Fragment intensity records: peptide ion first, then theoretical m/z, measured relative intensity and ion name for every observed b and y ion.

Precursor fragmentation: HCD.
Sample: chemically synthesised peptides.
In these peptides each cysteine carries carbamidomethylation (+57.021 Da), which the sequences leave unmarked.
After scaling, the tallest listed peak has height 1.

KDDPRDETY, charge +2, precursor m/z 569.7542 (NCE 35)
* 1010.406/0.13 = y8
* 957.427/0.02 = b8
* 895.379/0.06 = y7
* 856.380/0.03 = b7
* 780.352/1.00 = y6
* 727.337/0.03 = b6
* 683.299/0.02 = y5
* 479.217/0.09 = b8^2+
* 428.693/0.04 = b7^2+
* 364.172/0.02 = b6^2+
* 359.156/0.31 = b3
* 283.129/0.08 = y2
* 244.129/0.06 = b2
* 182.081/0.27 = y1

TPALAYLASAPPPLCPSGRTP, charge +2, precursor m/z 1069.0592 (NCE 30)
* 1754.889/0.01 = y17
* 1683.852/0.02 = y16
* 1520.789/0.06 = y15
* 1407.705/0.14 = y14
* 1336.668/0.15 = y13
* 1249.636/0.10 = y12
* 1178.599/1.00 = y11
* 1081.546/0.09 = y10
* 984.493/0.02 = y9
* 959.520/0.03 = b10
* 888.483/0.02 = b9
* 801.451/0.08 = b8
* 774.356/0.03 = y7
* 730.413/0.10 = b7
* 617.329/0.13 = b6
* 614.326/0.10 = y6
* 589.803/0.03 = y11^2+
* 454.266/0.13 = b5
* 383.229/0.06 = b4
* 270.145/0.08 = b3
* 199.108/0.02 = b2

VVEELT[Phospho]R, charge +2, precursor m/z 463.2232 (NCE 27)
* 826.371/0.37 = y6
* 727.302/0.96 = y5
* 598.260/0.16 = y4
* 469.217/0.06 = y3
* 457.229/0.02 = b4
* 413.689/0.06 = y6^2+
* 356.133/0.03 = y2
* 328.187/0.07 = b3
* 199.144/1.00 = b2
* 175.119/0.15 = y1